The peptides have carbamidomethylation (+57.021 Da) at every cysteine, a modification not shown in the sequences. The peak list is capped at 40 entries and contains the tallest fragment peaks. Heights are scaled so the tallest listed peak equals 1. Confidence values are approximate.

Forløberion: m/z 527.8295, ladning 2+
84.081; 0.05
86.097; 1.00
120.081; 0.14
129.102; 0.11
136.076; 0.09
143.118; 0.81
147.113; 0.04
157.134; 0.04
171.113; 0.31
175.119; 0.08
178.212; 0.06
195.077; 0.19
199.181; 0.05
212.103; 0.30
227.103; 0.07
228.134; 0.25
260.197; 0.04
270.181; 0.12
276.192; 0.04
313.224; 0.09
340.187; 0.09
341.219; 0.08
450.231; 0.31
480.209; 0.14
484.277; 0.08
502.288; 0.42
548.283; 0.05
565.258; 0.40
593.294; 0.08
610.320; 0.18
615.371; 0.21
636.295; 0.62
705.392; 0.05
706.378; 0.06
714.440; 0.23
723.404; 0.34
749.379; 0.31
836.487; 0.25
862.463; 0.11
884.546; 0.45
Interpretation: no reliable match
Neutral mass: 1053.644 Da

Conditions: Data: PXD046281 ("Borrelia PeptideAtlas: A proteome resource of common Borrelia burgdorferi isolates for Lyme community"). Sample organism: Borreliella burgdorferi. The sample: run type: fraction series; strain: B31-5A4; extract: total proteome, high pH reversed-phase fractionation; fraction: fraction 8.